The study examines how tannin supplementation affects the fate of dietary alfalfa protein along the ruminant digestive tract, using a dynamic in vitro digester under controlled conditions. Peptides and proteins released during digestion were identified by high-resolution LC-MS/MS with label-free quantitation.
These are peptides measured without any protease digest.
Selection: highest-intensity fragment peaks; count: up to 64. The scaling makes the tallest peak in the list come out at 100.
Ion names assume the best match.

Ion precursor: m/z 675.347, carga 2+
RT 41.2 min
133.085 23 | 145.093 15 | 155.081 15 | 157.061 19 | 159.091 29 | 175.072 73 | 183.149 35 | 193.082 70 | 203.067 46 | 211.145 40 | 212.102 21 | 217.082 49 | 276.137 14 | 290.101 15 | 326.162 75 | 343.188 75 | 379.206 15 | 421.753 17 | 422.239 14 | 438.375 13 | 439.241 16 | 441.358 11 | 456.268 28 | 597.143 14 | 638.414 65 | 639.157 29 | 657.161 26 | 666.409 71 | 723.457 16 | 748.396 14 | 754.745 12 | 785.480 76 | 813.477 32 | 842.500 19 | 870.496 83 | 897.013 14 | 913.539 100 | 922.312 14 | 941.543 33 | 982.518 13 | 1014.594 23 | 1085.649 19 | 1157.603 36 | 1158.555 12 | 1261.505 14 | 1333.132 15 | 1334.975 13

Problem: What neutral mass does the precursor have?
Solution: Mass (neutral) 1348.679 Da, computed as (m/z − 1.00728) × 2.

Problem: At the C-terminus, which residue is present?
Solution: Serine, S.

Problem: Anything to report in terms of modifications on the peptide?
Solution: No modification to report.

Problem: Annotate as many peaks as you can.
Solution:
y_2 +SS	193.082
b_2 +WR	343.188
b_3 +L	456.268
b_5 +PL	666.409
b_6 +F	813.477
b_7 +G	870.496
b_8 +A	941.543
b_10 +TD	1157.603
y_2-H2O	175.072
y_3-H2O	290.101
b_2-NH3	326.162
b_3-NH3	439.241
a_5	638.414
a_6	785.480
a_7	842.500
a_8	913.539
int. LP-CO	183.149
int. DS	203.067
int. LP	211.145
int. TD	217.082
int. FGA	276.137
Imm-W	159.091

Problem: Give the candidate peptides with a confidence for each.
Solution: WRLPLFGATDSS
Est. probability: 99%

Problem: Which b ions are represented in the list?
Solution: b2, b3, b5, b6, b7, b8 and b10.

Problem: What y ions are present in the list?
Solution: y2.

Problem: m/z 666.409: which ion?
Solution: The peak at m/z 666.409 comes from b_5, that is, the first 5 residues (WRLPL), charge 1+.

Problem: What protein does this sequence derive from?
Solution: Ribulose bisphosphate carboxylase small subunit, chloroplastic (RBCS, O65194, Medicago sativa), residues 127 to 138 (other genes whose proteins hold it: 1).